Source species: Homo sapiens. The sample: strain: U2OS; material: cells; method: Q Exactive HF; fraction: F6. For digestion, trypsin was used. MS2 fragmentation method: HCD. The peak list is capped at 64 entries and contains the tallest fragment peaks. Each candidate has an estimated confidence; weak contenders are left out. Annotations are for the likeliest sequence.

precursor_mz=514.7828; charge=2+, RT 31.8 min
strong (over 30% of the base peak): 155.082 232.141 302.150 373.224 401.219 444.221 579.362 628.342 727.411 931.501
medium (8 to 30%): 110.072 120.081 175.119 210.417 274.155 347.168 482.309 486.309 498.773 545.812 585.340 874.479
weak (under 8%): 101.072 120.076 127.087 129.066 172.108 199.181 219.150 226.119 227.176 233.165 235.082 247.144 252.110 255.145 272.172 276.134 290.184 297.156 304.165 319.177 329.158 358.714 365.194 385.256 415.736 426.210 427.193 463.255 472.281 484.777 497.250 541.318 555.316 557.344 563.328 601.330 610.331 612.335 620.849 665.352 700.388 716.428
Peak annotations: y1 +R at 175.12, y2 +G at 232.14, y3 +N[Deamidated] at 347.17, y4 +P at 444.22, y6 +LA at 628.34, y7 +V at 727.41, y8 +F at 874.48, y9 +G at 931.50, b2 +PG at 155.08, b3 +F at 302.15, b4 +V at 401.22, b6 +LA at 585.34, y3-H2O at 329.16, y4-H2O at 426.21, y4-NH3 at 427.19, a2 at 127.09, a3 at 274.16, a4 at 373.22, a6 at 557.34, int(FV-CO) at 219.15, int(FV) at 247.14, int(GFV) at 304.17, immonium F at 120.08
Matches:
  PGFVLAPN[Deamidated]GR (almost certain, 99%)
Elemental formula: C47H73N13O13
Bonds covered: 8 of 9
Taxon: Homo sapiens
Precursor neutral mass: 1027.551 Da